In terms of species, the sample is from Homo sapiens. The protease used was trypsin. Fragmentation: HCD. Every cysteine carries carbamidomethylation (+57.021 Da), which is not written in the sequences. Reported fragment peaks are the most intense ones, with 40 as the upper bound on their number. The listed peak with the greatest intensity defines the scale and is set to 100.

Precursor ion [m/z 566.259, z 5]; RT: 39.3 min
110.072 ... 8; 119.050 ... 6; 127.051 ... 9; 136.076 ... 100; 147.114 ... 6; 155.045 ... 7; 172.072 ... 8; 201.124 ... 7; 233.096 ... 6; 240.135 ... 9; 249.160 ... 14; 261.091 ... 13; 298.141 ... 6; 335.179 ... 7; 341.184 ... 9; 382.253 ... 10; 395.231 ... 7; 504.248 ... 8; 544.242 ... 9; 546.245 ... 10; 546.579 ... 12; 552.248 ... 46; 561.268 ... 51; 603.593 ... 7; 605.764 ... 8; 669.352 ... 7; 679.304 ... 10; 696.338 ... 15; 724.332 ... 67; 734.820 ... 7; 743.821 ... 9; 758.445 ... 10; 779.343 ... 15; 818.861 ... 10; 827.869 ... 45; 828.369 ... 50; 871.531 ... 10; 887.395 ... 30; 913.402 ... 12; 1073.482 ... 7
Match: [+42.0106]-QATYGYYLGNPAEFHDSSDHHTFK [90%]
Modified residues: acetylation on the N-terminus | Calculated mass: 2826.2310 Da | Backbone bonds with an ion: 9 of 23 | Source protein: Reticulocalbin-1 (RCN1, Q15293) | Organism: Homo sapiens | Observed mass: 2826.259 Da | Order taken from the database: Q1-L8, G9-N10, H15-D19, T22-F23
Peak identities: H immonium 110.072 | Y immonium 136.076 | y1 147.114 | int(GN) 172.072 | int(PAE) 298.141 | y5++ 335.179 | y3 395.231 | y14+++ 552.248 | y10++ 605.764 | y5 669.352 | y11++ 679.304 | y12-H2O++ 734.820 | y12++ 743.821 | y13++ 779.343 | y14-H2O++ 818.861 | y14++ 827.869 | y14++ iso1 828.369 | y16++ 913.402